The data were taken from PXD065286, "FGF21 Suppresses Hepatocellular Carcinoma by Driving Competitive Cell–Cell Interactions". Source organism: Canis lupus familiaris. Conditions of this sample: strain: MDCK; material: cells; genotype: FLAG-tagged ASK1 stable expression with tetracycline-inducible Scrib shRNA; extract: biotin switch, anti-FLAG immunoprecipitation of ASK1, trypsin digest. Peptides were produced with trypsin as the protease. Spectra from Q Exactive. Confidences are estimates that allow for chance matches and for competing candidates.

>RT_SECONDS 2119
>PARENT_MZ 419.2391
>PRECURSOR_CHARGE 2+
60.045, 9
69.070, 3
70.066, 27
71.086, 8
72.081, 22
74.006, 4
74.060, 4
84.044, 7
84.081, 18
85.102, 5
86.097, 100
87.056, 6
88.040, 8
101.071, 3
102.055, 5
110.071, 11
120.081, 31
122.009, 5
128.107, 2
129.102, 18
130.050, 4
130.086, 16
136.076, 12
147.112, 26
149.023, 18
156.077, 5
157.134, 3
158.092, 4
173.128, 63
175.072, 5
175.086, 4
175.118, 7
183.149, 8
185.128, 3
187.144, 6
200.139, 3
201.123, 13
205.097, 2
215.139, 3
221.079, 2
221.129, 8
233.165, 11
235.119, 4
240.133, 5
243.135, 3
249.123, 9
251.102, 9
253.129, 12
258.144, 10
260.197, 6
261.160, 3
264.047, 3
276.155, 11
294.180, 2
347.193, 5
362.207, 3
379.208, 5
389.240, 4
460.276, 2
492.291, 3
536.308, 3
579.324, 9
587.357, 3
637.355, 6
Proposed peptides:
* SLTFLEK [0.98]
Molecular formula: C39H64N8O12; Monoisotopic mass: 836.4644 Da; Matched intensity: 61%; Bonds covered: 5 of 6; From protein: Torsin-1A-interacting protein 1 (TOR1AIP1, A0A8I3MKN8); Location: 422-428; Observed mass: 836.464 Da
Fragment matches:
147.112 y1 +K
276.155 y2 +E
389.240 y3 +L
536.308 y4 +F
637.355 y5 +T
201.123 b2 +SL
129.102 y1-H2O
130.086 y1-NH3
258.144 y2-H2O
60.045 a1
173.128 a2
187.144 internal LT-CO
215.139 internal LT
221.129 internal TF-CO
233.165 internal FL-CO
243.135 internal LE
249.123 internal TF
261.160 internal FL
362.207 internal LTF
74.060 imm T
84.044 imm E-H2O
84.081 imm K-NH3
86.097 imm L/I
102.055 imm E
120.081 imm F